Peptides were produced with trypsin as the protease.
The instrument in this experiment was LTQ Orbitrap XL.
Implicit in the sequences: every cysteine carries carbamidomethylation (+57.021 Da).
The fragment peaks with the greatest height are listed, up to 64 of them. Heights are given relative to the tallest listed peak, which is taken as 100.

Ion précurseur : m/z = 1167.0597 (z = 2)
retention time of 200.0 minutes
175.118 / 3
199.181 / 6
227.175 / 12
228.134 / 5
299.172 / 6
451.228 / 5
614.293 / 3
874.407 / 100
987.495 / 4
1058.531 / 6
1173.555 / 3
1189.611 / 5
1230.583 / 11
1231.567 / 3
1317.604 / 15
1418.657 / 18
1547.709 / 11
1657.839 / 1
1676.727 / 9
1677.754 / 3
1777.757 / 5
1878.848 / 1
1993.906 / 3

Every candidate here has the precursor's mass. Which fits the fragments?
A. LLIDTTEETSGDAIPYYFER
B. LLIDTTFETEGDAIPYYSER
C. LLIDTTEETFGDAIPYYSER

It's A: LLIDTTEETSGDAIPYYFER.

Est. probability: 0.99
Ions assigned: 175.12 -> y(1), 451.23 -> y(3), 614.29 -> y(4), 874.41 -> y(6), 987.50 -> y(7), 1058.53 -> y(8), 1173.56 -> y(9), 1230.58 -> y(10), 1317.60 -> y(11), 1418.66 -> y(12), 1547.71 -> y(13), 1676.73 -> y(14), 1777.76 -> y(15), 1878.85 -> y(16), 227.18 -> b(2), 199.18 -> a(2)